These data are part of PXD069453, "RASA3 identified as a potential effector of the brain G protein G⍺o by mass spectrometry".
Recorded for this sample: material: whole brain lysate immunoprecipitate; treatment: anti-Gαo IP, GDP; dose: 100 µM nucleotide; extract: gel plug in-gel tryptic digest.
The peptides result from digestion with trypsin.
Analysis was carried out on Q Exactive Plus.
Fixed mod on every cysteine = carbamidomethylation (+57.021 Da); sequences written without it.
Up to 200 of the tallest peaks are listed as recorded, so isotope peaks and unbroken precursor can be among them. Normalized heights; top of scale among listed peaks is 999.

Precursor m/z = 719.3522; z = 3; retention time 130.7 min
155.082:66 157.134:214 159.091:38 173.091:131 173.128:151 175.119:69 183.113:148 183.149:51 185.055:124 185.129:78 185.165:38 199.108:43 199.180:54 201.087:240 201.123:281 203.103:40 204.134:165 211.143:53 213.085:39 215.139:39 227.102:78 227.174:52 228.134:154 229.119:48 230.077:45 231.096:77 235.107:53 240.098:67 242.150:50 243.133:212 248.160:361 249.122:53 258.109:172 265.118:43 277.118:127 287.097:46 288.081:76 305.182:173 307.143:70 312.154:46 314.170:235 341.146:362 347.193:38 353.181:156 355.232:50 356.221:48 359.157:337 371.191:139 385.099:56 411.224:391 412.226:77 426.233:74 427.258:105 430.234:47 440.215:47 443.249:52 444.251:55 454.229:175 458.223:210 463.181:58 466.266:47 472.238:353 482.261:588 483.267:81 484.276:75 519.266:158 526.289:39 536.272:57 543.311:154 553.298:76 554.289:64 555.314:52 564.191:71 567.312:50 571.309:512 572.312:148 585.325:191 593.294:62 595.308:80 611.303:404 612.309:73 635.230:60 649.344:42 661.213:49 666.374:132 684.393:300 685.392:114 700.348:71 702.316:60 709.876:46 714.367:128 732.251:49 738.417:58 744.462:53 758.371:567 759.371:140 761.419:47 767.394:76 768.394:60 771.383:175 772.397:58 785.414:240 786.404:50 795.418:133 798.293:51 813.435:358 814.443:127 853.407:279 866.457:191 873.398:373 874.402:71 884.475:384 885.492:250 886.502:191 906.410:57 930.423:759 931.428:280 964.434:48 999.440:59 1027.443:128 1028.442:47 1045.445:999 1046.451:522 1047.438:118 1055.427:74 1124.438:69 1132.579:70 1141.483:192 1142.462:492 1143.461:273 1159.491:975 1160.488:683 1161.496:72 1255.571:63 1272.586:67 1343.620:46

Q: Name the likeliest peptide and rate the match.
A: VTEQLIEAINN[Deamidated]GDFEAYTK
Match probability: 98%
Other possibilities: n/a

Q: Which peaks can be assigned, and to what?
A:
ion	m/z
int AI-CO	157.13
int EA-CO	173.09
a2	173.13
b2-H2O	183.11
int AI	185.13
int LI-CO	199.18
int EA	201.09
b2	201.12
int TE-CO	203.10
int TE-H2O	213.09
int IE-CO	215.14
int LI	227.17
int IN	228.13
int NN[Deamidated]	230.08
int TE	231.10
int AY	235.11
int EQ-H2O	240.10
int QL	242.15
int IE	243.13
y2	248.16
int FE-CO	249.12
int EQ	258.11
int YT	265.12
int FE	277.12
int NN[Deamidated]G	287.10
int N[Deamidated]GD	288.08
b3-H2O	312.15
int IEA	314.17
int TEQ-H2O	341.15
int EQL-H2O	353.18
int QLI	355.23
int LIE	356.22
int TEQ	359.16
int EQL	371.19
y3	411.22
y3 M+1	412.23
int LIEA	427.26
b4-H2O	440.22
b4	458.22
int DFEA	463.18
int TEQL	472.24
y4	482.26
y4 M+1	483.27
int EQLI	484.28
a5	543.31
b5-H2O	553.30
b5	571.31
b5 M+1	572.31
y5-H2O	593.29
y5	611.30
y5 M+1	612.31
b6	684.39
b6 M+1	685.39
y6	758.37
y6 M+1	759.37
b7-H2O	795.42
b7	813.44
b7 M+1	814.44
b8-H2O	866.46
y7	873.40
y7 M+1	874.40
b8	884.48
y8	930.42
y8 M+1	931.43
y9-H2O	1027.44
y9-H2O M+1	1028.44
y9	1045.45
y9 M+1	1046.45
y10-H2O	1141.48
y10-NH3	1142.46
y10-NH3 M+1	1143.46
y10	1159.49
y10 M+1	1160.49
y10 M+2	1161.50
y12	1343.62

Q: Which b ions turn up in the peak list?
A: b2, b4, b5, b6, b7 and b8.

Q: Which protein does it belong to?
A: Calcium/calmodulin-dependent protein kinase type II subunit delta (Camk2d, Q6PHZ2), residues 353 to 371.

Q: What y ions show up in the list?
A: y2, y3, y4, y5, y6, y7, y8, y9, y10 and y12.

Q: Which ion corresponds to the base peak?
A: The peak at m/z 1045.445 is y9: the last 9 residues (NGDFEAYTK), charge 1+.